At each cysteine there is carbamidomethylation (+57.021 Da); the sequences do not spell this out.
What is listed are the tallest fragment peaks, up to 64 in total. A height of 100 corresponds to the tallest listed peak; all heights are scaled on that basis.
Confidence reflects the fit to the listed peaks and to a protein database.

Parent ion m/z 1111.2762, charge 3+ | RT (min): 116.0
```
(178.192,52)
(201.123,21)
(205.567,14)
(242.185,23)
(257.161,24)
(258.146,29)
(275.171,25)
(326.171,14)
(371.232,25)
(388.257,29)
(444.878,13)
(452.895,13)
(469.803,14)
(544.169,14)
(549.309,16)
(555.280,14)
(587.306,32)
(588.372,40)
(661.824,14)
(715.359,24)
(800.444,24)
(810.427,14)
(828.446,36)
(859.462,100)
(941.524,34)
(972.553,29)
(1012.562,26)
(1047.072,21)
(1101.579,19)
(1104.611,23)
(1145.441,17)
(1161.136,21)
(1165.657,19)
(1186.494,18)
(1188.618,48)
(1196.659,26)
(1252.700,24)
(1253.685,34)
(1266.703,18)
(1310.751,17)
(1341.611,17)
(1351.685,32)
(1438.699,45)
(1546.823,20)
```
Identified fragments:
y2 +QK: 275.171
y3 +L: 388.257
y5 +SI: 588.372
y10: 1165.657
y11 +T: 1266.703
y19++: 1047.072
y23++: 1252.700
b2 +LK: 242.185
b3 +E: 371.232
b5 +TD: 587.306
b6 +Q: 715.359
b7 +I: 828.446
b8 +L: 941.524
b9 +A: 1012.562
y2-H2O: 257.161
y2-NH3: 258.146
b7-H2O: 810.427
Proposed sequence: LKETDQILAINGQALDQTITHQQAISILQK
Reliability: 0.90
Formula: C145H247N41O48
Mass error: -2.4 ppm
Matched intensity: 39%
Protein match: Multiple PDZ domain protein (MPDZ, O75970)
Neutral mass: 3330.807 Da
Order not shown by the fragments: L1-K2, T4-D5, I10-N11, G12-I19, H21-I25, S26-I27, Q29-K30

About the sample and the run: Biological source: Homo sapiens. Sample details: material: retinal pigment epithelium, organelle-enriched fraction; clinical group: early AMD (Minnesota Grading System stage 2). Peptides were produced with trypsin as the protease. Run on Orbitrap Fusion Lumos.